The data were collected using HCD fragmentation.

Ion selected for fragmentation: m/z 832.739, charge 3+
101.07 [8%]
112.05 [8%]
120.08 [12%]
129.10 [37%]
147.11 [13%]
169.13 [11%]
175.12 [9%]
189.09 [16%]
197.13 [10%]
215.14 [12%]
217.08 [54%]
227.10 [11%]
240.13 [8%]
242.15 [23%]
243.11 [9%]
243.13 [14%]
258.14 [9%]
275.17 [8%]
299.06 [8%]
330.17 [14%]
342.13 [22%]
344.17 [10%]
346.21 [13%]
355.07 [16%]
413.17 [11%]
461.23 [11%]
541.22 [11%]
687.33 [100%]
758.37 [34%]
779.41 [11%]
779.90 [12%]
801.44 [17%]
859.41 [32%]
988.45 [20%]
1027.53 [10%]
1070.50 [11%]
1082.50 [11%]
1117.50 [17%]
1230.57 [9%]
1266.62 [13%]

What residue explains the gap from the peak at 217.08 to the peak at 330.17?
The two peaks differ by 113.09; this matches leucine or isoleucine (L/I), residue mass 113.08.

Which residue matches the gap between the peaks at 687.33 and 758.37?
A residue mass of 71.04, that of alanine (A), matches the observed gap of 71.04.

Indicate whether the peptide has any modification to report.
Nope.

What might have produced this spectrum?
SEIQEEKPEPVLEETAPEDAQK
Est. probability: 99%

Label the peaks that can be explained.
687.33: y6
217.08: b2
129.10: y1-H2O
758.37: y7
859.41: y8
242.15: int. IQ
342.13: int. PED
988.45: y9
1117.50: y10
189.09: a2
330.17: b3
243.13: int. EI
346.21: y3
147.11: y1
1266.62: b11
215.14: int. EI-CO
169.13: int. PV-CO
461.23: y4
227.10: int. PE
1070.50: b9
541.22: int. PEDAQ
413.17: int. APED
197.13: int. PV
344.17: y6^2
258.14: y2-NH3
1230.57: y11
101.07: Q immonium
275.17: y2

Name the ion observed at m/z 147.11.
For m/z 147.11, the assignment is y1: the last residue (K), charge 1+.

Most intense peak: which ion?
The identity of the m/z 687.33 peak is y6: the last 6 residues (PEDAQK), charge 1+.